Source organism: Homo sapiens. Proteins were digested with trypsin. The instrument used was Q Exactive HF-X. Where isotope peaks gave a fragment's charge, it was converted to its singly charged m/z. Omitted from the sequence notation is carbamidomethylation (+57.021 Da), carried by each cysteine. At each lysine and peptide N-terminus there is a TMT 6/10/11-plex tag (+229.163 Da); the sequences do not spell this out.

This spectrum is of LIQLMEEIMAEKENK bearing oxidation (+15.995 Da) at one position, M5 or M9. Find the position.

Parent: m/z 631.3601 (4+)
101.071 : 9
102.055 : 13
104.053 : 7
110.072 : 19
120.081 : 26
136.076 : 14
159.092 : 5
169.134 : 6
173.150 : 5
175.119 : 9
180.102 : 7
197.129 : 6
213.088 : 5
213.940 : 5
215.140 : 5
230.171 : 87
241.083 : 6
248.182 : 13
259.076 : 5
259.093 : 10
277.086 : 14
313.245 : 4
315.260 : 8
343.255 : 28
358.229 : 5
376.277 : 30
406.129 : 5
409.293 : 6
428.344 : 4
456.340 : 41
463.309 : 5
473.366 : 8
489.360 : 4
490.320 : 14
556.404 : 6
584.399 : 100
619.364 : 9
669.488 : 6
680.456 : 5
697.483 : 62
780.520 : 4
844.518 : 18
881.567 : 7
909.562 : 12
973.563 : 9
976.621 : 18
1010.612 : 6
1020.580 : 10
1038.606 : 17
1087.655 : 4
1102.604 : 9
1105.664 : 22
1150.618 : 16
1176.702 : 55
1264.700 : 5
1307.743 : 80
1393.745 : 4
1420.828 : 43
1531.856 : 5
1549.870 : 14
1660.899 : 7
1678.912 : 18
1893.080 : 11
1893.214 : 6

With the modification on M5 there is a fit to y7 at 1307.743, y8 at 1420.828 and y10 at 1678.912; with it on M9 there is not. The modification is located at M5, i.e. LIQLM[Oxidation]EEIMAEKENK.

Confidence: almost certain, 99%
Peak assignments: 101.071: imm Q; 102.055: imm E; 104.053: imm M; 230.171: cleaved tag; 241.083: int. EE-18; 259.076: int. M[Oxidation]E-18; 259.093: int. EE; 277.086: int. M[Oxidation]E; 315.260: a1; 343.255: b1; 376.277: y1; 406.129: int. M[Oxidation]EE; 428.344: a2; 456.340: b2; 490.320: y2; 556.404: a3; 584.399: b3; 619.364: y3; 669.488: a4; 680.456: b4-17; 697.483: b4; 780.520: b5-64; 844.518: b5; 909.562: b6-64; 973.563: b6; 976.621: y4; 1038.606: b7-64; 1087.655: y5-18; 1102.604: b7; 1105.664: y5; 1176.702: y6; 1307.743: y7; 1420.828: y8; 1531.856: y9-18; 1549.870: y9; 1660.899: y10-18; 1678.912: y10